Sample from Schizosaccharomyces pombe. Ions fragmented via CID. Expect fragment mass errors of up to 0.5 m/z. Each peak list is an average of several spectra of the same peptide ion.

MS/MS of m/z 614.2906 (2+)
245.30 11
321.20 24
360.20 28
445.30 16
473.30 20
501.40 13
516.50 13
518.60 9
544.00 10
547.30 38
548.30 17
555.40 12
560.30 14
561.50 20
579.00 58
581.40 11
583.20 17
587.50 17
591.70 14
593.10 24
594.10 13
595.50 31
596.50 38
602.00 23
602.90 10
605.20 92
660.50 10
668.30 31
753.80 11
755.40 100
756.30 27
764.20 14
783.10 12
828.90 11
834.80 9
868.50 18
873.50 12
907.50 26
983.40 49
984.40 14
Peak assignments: 321.20 -> y3 +SSK | 581.40 -> y5 +FI | 668.30 -> y6 +S | 755.40 -> y7 +S | 868.50 -> y8 +I | 983.40 -> y9 +D | 245.30 -> b2 +DE | 360.20 -> b3 +D | 473.30 -> b4 +I | 560.30 -> b5 +S | 907.50 -> b8 +SFI | 445.30 -> a4 | 605.20 -> precursor-H2O(2+) | 756.30 -> y7 iso1 | 984.40 -> y9 iso1
Putative peptide: DEDISSFISSK, probability 0.99
Mods: none | Elemental formula: C52H82N12O22 | Monoisotopic mass: 1226.5667 Da | Bonds covered: 6 of 10 | Source protein: DNA repair/transcription protein mms19 (mms19, Q9UTR1)